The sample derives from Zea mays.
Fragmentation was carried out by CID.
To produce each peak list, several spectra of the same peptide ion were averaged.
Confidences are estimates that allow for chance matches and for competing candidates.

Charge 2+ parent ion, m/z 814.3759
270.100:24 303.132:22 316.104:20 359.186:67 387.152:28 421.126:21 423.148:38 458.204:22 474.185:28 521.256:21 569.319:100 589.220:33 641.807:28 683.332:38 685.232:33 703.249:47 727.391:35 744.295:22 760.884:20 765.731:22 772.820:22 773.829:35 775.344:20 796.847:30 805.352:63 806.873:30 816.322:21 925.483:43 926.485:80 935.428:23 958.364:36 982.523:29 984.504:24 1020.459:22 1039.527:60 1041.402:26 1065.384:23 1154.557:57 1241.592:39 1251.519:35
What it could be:
1. EDAASDGGPTGTPLPDK, 99%
Modifications: none
Peak annotations:
569.319 y5
359.186 y3
805.352 parent-H2O^2+
1039.527 y11
1154.557 y12
703.249 b8
925.483 y9
1241.592 y13
683.332 y15-H2O^2+
958.364 b11
1251.519 b14-H2O
727.391 y7
589.220 b6
685.232 b8-H2O
982.523 y10
474.185 b5
387.152 b4
1041.402 b12-H2O
316.104 b3